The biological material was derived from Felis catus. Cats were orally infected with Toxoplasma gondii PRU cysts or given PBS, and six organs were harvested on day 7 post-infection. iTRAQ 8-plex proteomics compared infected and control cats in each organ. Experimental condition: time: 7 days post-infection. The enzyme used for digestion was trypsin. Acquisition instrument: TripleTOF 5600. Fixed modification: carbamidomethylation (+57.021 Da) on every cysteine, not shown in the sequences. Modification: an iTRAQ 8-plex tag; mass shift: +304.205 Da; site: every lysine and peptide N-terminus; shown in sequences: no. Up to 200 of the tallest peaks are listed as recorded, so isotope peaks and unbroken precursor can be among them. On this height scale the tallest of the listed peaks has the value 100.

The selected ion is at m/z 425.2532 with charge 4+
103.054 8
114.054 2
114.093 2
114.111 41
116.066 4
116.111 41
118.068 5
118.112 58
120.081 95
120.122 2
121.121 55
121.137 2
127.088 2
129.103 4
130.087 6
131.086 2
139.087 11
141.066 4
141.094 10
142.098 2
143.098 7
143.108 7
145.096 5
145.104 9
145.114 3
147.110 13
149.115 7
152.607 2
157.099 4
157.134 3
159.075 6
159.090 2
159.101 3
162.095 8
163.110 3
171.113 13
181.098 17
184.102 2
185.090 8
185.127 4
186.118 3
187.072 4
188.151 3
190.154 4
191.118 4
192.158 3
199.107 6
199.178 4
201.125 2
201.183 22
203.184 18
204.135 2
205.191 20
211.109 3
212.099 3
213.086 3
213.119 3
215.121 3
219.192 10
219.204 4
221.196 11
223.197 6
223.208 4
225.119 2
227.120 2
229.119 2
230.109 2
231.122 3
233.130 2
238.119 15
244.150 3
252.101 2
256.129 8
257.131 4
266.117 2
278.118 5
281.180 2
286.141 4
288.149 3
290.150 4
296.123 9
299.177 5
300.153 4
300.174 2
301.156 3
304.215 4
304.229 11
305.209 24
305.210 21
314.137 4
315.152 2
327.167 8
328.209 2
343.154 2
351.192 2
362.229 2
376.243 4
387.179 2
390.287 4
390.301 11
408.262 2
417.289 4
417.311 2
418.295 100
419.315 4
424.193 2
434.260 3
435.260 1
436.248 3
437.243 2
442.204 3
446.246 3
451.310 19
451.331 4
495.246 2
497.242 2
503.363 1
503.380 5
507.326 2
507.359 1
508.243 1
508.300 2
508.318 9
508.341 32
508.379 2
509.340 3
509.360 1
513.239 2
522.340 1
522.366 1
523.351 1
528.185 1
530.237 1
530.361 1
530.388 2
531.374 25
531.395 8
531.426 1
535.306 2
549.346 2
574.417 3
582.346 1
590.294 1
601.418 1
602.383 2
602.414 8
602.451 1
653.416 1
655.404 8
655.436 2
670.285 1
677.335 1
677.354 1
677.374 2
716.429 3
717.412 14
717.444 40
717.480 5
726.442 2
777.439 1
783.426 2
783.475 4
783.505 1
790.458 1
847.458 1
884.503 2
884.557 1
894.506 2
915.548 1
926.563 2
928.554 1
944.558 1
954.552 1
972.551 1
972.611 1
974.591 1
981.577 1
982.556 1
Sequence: LLADPTGAFGK
Confidence: firm, 99%
Cleavages seen: 10 of 10
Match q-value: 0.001
From protein: Peroxiredoxin-5 (A0ABI7YRC6)
Matched peaks:
451.310,y1
508.341,y2
655.404,y3
328.209,y3²⁺
726.442,y4
783.475,y5
884.503,y6
981.577,y7
418.295,b1
531.374,b2
602.414,b3
717.444,b4
915.548,b6
972.551,b7
954.552,b7-H2O
390.301,a1
503.380,a2
574.417,a3
238.119,internal-PTG-H2O
256.129,internal-PTG
300.153,internal-LAD
305.210,whole tag
114.111,reporter
116.111,reporter
118.112,reporter
120.122,reporter
121.121,reporter
509.340,y2 iso1